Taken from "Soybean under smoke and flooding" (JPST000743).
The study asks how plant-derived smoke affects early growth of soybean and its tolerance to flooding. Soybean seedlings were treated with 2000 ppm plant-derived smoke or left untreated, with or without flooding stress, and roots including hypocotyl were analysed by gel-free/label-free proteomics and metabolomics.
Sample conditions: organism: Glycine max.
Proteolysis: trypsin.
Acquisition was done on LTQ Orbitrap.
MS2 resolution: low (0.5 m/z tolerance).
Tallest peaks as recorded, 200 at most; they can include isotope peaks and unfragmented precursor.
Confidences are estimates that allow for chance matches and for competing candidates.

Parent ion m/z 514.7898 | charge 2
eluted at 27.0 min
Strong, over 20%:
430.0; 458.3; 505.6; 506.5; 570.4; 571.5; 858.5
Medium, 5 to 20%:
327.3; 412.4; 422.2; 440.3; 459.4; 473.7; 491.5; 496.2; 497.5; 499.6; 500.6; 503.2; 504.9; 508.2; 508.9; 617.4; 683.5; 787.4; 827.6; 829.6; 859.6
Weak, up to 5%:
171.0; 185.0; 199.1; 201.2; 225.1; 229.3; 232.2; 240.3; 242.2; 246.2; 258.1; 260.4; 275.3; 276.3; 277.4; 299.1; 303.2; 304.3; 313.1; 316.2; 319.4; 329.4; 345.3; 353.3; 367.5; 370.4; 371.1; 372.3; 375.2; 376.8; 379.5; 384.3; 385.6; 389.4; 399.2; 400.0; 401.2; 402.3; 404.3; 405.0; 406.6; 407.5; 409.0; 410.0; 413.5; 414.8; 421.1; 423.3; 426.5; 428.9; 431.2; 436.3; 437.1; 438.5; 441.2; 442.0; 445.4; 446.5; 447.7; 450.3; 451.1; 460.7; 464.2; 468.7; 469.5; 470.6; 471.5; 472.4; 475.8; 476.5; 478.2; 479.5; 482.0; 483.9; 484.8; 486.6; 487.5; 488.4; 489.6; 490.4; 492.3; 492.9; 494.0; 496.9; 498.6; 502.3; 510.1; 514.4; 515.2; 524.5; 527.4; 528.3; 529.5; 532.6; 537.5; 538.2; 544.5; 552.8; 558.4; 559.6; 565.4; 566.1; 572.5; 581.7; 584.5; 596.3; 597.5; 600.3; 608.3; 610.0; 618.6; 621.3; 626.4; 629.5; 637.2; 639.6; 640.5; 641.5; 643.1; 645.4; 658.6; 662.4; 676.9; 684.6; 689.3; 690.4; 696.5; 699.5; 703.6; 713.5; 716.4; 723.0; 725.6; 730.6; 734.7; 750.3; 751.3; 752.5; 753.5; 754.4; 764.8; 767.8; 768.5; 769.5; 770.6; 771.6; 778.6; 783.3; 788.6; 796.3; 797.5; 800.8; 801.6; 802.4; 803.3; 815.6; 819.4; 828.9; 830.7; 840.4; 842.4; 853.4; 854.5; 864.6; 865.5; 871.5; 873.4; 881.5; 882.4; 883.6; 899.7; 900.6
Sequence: AVAGLDLNGAK
Estimated confidence: 99%
Calculated mass: 1027.5662 Da
Explained intensity: 27%
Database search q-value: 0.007
Measured neutral mass: 1027.565 Da
Fragment matches: 171.0 is b2 | 389.4 is y4 | 412.4 is b5 | 413.5 is b5 isotope | 430.0 is y9++ | 505.6 is prec-H2O++ | 617.4 is y6 | 618.6 is y6 isotope | 640.5 is b7 | 641.5 is b7 isotope | 730.6 is y7 | 787.4 is y8 | 788.6 is y8 isotope | 858.5 is y9 | 859.6 is y9 isotope | 865.5 is b10-NH3